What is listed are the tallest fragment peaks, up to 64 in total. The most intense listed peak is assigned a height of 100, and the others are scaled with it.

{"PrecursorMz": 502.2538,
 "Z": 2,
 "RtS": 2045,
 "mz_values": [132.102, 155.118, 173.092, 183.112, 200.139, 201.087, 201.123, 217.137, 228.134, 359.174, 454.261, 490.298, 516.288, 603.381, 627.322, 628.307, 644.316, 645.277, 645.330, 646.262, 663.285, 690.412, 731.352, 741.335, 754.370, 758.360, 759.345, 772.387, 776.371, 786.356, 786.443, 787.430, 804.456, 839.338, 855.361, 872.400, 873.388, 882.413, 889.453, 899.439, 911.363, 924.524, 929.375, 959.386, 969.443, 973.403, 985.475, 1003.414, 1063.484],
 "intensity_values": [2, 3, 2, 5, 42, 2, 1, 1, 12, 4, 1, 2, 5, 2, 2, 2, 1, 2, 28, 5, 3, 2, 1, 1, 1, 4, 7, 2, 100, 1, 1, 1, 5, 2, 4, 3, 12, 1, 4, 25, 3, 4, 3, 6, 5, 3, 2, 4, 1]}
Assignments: {"776.371": "y6", "200.139": "a2", "645.330": "y5", "228.134": "b2", "759.345": "y6-NH3", "516.288": "y4", "889.453": "y7", "758.360": "b6", "359.174": "b3", "872.400": "b7", "628.307": "y5-NH3", "627.322": "y5-H2O", "132.102": "y1", "644.316": "b5", "741.335": "b6-NH3"}
Candidate: NLMERNNL
Match probability: 99%
Chemical formula: C40H70N14O14S; Precursor error: +1.4 ppm; Share of listed intensity explained: 64%; Backbone bonds with an ion: 7 of 7; From protein: Hydroxymethylglutaryl-CoA synthase, cytoplasmic (HMGCS1, Q01581); Organism: Homo sapiens; Observed mass: 1002.493 Da
Probably mixed in: AENSLTRLT [z=2] - b2 201.087, y4 490.298, y5 603.381, y6 690.412, y7 804.456

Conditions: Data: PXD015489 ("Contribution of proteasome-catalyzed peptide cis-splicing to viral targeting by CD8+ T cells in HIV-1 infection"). The sample was sourced from Homo sapiens. Conditions of this sample: strain: C8166; material: T cell line cells; treatment: HIV-1 IIIB infection; extract: HLA class I-bound peptides (W6/32 immunoprecipitation). Note that the peptides were measured with no protease digestion. The instrument in this experiment was Orbitrap Fusion Lumos.